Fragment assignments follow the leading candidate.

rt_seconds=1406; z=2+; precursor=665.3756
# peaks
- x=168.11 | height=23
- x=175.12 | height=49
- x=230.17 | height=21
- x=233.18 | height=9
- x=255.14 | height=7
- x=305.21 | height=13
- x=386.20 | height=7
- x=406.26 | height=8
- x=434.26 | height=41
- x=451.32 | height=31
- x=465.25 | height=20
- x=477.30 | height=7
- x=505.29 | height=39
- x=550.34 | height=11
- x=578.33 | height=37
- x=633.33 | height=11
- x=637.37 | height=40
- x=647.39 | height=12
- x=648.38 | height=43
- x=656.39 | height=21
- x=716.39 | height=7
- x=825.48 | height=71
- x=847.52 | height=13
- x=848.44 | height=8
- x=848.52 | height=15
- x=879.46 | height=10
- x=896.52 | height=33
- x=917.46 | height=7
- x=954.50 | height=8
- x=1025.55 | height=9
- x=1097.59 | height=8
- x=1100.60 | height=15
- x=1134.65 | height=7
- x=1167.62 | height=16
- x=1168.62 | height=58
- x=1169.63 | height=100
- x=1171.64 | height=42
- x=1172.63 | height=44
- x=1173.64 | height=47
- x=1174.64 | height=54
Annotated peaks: 175.12 [y1 +R], 954.50 [y10], 848.44 [b7], 255.14 [y2-NH3], 879.46 [y9-H2O], 305.21 [intact tag]
Top hit: (tmtpro)-AGETGAGPLPR, probable, 90%
Modified residues: a TMTpro tag on the N-terminus | Chemical formula: C51[13C]7H97N15[15N]2O18 | Calculated monoisotopic mass: 1328.7373 Da | Explained intensity: 9% | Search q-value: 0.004 | Organism: Mus musculus | Observed mass: 1328.737 Da | Residues whose order the peaks leave open: G2-G7, P8-P10

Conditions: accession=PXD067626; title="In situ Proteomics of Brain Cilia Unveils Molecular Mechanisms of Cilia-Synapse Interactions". The sample was sourced from Mus musculus. Experimental condition: extract: streptavidin-enriched biotinylated proteins; fraction: fraction 4. Proteins were digested with trypsin. Fragmentation method: HCD.